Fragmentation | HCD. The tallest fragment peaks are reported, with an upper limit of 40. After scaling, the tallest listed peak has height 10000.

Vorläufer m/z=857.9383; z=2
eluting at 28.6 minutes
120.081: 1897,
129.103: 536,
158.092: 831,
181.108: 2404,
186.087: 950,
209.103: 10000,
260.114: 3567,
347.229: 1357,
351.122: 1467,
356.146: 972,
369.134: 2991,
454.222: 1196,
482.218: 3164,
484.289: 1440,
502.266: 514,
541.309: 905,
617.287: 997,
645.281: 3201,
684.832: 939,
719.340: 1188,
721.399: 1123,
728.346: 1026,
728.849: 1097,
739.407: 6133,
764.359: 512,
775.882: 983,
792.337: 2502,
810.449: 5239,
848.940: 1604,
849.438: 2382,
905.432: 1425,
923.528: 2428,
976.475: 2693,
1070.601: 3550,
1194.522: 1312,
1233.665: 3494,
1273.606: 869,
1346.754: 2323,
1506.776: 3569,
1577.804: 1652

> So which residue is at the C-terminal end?
It is lysine (K).

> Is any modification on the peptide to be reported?
Yes; carbamidomethylation on C3.

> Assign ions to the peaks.
y(3) +SLK 347.229, y(4) +H 484.289, y(5) +G 541.309, y(7) +PT 739.407, y(8) +A 810.449, y(9) +I 923.528, y(10) +F 1070.601, y(11) +Y 1233.665, y(12) +L 1346.754, y(13) +C(cam) 1506.776, y(14) +A 1577.804, b(2) +HA 209.103, b(3) +C(cam) 369.134, b(4) +L 482.218, b(5) +Y 645.281, b(7) +FI 905.432, b(8) +A 976.475, b(12)^2+ 684.832, b(13)^2+ +S 728.346, y(1)-H2O 129.103, y(7)-H2O 721.399, b(3)-H2O 351.122, b(13)-H2O^2+ 719.340, b(14)-H2O^2+ 775.882, a(2) 181.108, a(4) 454.222, a(5) 617.287, p-H2O^2+ 848.940, imm. F 120.081, b(13)^2+ M+1 728.849, p-H2O^2+ M+1 849.438

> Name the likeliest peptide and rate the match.
1. HAC(cam)LYFIAPTGHSLK (confident)